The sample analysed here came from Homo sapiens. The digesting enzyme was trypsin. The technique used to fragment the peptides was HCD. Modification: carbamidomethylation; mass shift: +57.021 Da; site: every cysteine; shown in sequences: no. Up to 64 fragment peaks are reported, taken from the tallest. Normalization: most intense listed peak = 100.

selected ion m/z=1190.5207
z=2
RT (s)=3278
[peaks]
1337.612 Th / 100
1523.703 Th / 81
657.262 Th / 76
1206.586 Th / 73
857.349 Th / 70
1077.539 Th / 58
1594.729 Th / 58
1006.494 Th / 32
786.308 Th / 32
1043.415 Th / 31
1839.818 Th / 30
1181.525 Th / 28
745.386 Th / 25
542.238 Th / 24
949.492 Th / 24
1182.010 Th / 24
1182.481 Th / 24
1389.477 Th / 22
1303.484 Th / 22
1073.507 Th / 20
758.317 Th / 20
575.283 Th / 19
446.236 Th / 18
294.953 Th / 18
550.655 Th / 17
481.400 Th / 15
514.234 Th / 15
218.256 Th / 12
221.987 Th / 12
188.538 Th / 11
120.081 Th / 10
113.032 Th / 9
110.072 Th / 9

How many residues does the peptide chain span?
Number of residues: 22.

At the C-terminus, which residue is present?
It is arginine (R).

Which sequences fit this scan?
[+42.0106]-SAFGHDEAWMEAGGFGLEAAER (99%)

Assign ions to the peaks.
immonium H 110.07, immonium F 120.08, y4 446.24, b5 542.24, y5 575.28, b6 657.26, y7 745.39, a7 758.32, b7 786.31, b8 857.35, y9 949.49, y10 1006.49, b9 1043.42, y11 1077.54, parent-H2O++ 1181.53, parent-NH3++ 1182.01, y12 1206.59, b11 1303.48, y13 1337.61, y14 1523.70, y15 1594.73